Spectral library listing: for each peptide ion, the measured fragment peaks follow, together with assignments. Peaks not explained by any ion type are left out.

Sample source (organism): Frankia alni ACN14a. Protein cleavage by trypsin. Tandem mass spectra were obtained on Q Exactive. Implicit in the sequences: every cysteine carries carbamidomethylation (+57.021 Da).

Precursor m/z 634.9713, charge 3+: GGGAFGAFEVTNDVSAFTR
[169.098, 50] (VS-H2O internal)
[172.072, 147] (b3+)
[175.119, 129] (y1+)
[187.108, 39] (VS internal)
[198.087, 59] (TN-H2O internal)
[201.124, 67] (VT internal)
[205.097, 33] (FG internal)
[215.115, 123] (a4+)
[216.098, 45] (TN internal)
[230.077, 49] (ND internal)
[231.113, 29] (FT-H2O internal)
[243.109, 127] (b4+)
[249.123, 42] (FT internal)
[259.140, 51] (y2-NH3+)
[276.134, 77] (GAF internal)
[276.167, 60] (y2+)
[277.117, 106] (FE internal)
[331.125, 93] (TND internal)
[362.182, 92] (a5+)
[376.189, 31] (FEV internal)
[390.178, 55] (b5+)
[405.174, 41] (GAFE internal)
[423.237, 137] (y3+)
[430.193, 48] (VTND internal)
[447.200, 28] (b6+)
[494.273, 166] (y4+)
[500.226, 93] (b7-H2O+)
[518.235, 48] (b7+)
[581.305, 1000] (y5+)
[647.291, 47] (b8-H2O+)
[665.302, 32] (b8+)
[680.374, 241] (y6+)
[794.345, 58] (b9+)
[795.399, 177] (y7+)
[875.408, 34] (b10-H2O+)
[892.423, 38] (y8-NH3+)
[893.415, 62] (b10+)
[909.443, 182] (y8+)
[993.465, 56] (y9-NH3+)
[1010.491, 154] (y9+)
[1109.555, 72] (y10+)
[1223.543, 35] (b13+)
Confidence: near certain, 99%

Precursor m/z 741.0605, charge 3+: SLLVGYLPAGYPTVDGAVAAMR
[173.129, 367] (a2+)
[175.119, 347] (y1+)
[201.123, 573] (b2+)
[226.119, 270] (PAG internal)
[228.135, 263] (GAV internal)
[299.172, 316] (GAVA internal)
[314.207, 422] (b3+)
[320.161, 92] (VGY internal)
[339.204, 96] (LPAG internal)
[377.196, 109] (y3+)
[389.182, 239] (PAGY internal)
[448.233, 227] (y4+)
[544.282, 245] (y11++)
[547.303, 183] (y5+)
[615.352, 95] (b6-H2O+)
[633.364, 114] (b6+)
[675.361, 649] (y7+)
[738.368, 111] (y15++)
[790.388, 701] (y8+)
[889.458, 347] (y9+)
[990.505, 258] (y10+)
[1069.547, 220] (y11-H2O+)
[1087.558, 1000] (y11+)
[1307.639, 85] (y13+)
[1475.725, 135] (y15+)
Confidence: near certain, 99%

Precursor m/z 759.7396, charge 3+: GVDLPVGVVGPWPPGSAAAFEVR
[157.097, 91] (b2+)
[159.091, 144] (imm(W))
[169.134, 115] (PV-CO internal)
[175.119, 242] (y1+)
[197.129, 95] (PV internal)
[211.144, 75] (LP internal)
[214.119, 74] (AAA internal)
[254.150, 137] (PVG internal)
[272.125, 332] (b3+)
[274.187, 160] (y2+)
[353.219, 134] (PVGV internal)
[355.235, 58] (VGVV internal)
[452.289, 83] (PVGVV internal)
[502.762, 144] (y10++)
[509.308, 61] (PVGVVG internal)
[551.289, 1000] (y11++)
[621.337, 69] (y5+)
[692.374, 113] (y6+)
[737.426, 65] (b8+)
[763.406, 74] (y7+)
[850.444, 64] (y8+)
[907.463, 154] (y9+)
[1004.516, 835] (y10+)
[1101.569, 446] (y11+)
[1176.647, 63] (b12+)
[1384.708, 67] (y13+)
[1441.724, 84] (y14+)
Confidence: near certain, 99%

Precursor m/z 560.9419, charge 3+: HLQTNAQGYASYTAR
[136.076, 1000] (imm(Y))
[158.093, 65] (y1-NH3+)
[175.119, 404] (y1+)
[186.087, 69] (NA internal)
[193.097, 150] (GY-CO internal)
[221.092, 75] (GY internal)
[223.155, 84] (a2+)
[231.627, 66] (b4-H2O++)
[246.157, 73] (y2+)
[251.151, 202] (b2+)
[288.648, 118] (b5-H2O++)
[297.653, 93] (b5++)
[333.172, 255] (b6++)
[347.208, 141] (y3+)
[361.197, 151] (b3-H2O+)
[379.209, 121] (b3+)
[425.712, 194] (b8++)
[510.267, 209] (y4+)
[576.291, 70] (b5-H2O+)
[594.300, 364] (b5+)
[597.300, 657] (y5+)
[650.327, 70] (y6-H2O+)
[665.337, 287] (b6+)
[668.337, 832] (y6+)
[793.395, 93] (b7+)
[833.393, 112] (b8-NH3+)
[850.419, 331] (b8+)
[888.422, 732] (y8+)
[1016.477, 70] (y9+)
Confidence: near certain, 99%

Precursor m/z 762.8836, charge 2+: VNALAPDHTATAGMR
[110.072, 22] (imm(H))
[157.134, 26] (AL-CO internal)
[158.092, 22] (y1-NH3+)
[169.098, 25] (AP internal)
[175.119, 52] (y1+)
[185.129, 55] (AL internal)
[186.087, 52] (NA internal)
[197.092, 24] (b2-NH3+)
[214.119, 304] (b2+)
[256.165, 34] (ALA internal)
[267.145, 13] (b3-H2O+)
[285.156, 615] (b3+)
[299.171, 127] (NAL internal)
[350.146, 26] (PDH internal)
[353.219, 49] (ALAP internal)
[363.178, 23] (y3+)
[370.208, 133] (NALA internal)
[370.247, 43] (a4+)
[381.213, 17] (b4-NH3+)
[398.241, 96] (b4+)
[413.703, 43] (y8-H2O++)
[422.708, 72] (y8++)
[434.219, 20] (y4+)
[441.282, 21] (a5+)
[452.251, 17] (b5-NH3+)
[469.275, 37] (b5+)
[480.222, 19] (y9++)
[519.743, 91] (y10-H2O++)
[528.748, 269] (y10++)
[535.266, 37] (y5+)
[555.259, 31] (y11-H2O++)
[564.267, 193] (y11++)
[606.303, 78] (y6+)
[620.810, 39] (y12++)
[656.327, 60] (y13++)
[707.351, 119] (y7+)
[713.350, 44] (y14++)
[753.875, 18] (p-H2O++)
[754.376, 19] (p-NH3++)
[826.402, 13] (y8-H2O+)
[844.409, 278] (y8+)
[959.437, 61] (y9+)
[1038.481, 42] (y10-H2O+)
[1039.471, 41] (y10-NH3+)
[1056.489, 1000] (y10+)
[1109.520, 18] (y11-H2O+)
[1127.527, 335] (y11+)
[1240.610, 65] (y12+)
[1311.648, 47] (y13+)
Confidence: near certain, 99%